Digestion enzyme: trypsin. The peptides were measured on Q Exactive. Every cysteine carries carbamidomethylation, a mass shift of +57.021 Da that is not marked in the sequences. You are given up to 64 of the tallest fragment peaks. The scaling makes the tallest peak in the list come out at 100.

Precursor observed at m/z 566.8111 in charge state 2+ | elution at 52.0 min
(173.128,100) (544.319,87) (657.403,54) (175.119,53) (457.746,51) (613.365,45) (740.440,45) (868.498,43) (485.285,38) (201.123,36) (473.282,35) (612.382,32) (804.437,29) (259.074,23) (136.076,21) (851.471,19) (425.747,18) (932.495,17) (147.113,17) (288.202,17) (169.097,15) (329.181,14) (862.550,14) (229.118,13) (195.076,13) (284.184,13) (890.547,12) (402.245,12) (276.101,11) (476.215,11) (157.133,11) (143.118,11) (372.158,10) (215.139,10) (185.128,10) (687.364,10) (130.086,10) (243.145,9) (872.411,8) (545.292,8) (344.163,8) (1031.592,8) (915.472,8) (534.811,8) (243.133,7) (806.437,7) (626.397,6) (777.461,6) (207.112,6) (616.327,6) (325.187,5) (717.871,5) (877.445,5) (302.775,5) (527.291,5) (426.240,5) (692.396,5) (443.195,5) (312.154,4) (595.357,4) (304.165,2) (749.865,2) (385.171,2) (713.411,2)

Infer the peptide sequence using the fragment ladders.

A precursor at m/z 566.8111 with charge 2+ means a neutral mass of 1131.608 Da.

Here is the y series, read from the C-terminus and starting from water plus a proton (19.018):
y1 175.119: +156.101 = R
y2 288.202: +113.083 = L/I
y3 402.245: +114.043 = N
y4 473.282: +71.037 = A
y5 544.319: +71.037 = A
y6 657.403: +113.084 = L/I
y7 804.437: +147.034 = M(+15.99)
y8 932.495: +128.058 = Q
Intact peptide (MH+) less the final y ion: 200.12 = a gap, perhaps L/I + S, or T + V

b-ion ladder, read starting at the N-terminus, from a single proton (1.007):
b2 201.123: +200.116 = a gap, perhaps L/I + S, or T + V
b3 329.181: +128.058 = Q
b4 476.215: +147.034 = M(+15.99)

So far the sequence reads {200.116}QM(+15.99)LAANLR, with masses in place of the unread parts. Leu and Ile weigh the same, so both are written L.

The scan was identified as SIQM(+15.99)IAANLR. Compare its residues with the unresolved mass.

SI accounts for the 200.116 gap (calc. 200.116).
Whole peptide: calculated 1131.607 Da, measured 1131.608.

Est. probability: 99%
Peak identities: {"157.133": "int IA-CO", "173.128": "a2", "175.119": "y1", "185.128": "int IA", "201.123": "b2", "276.101": "int QM(+15.99)", "288.202": "y2", "312.154": "b3-NH3", "329.181": "b3", "402.245": "y3", "473.282": "y4", "476.215": "b4", "527.291": "y5-NH3", "534.811": "p-CH4SO++", "544.319": "y5", "657.403": "y6", "740.440": "y7-CH4SO", "804.437": "y7", "868.498": "y8-CH4SO", "915.472": "y8-NH3", "932.495": "y8"}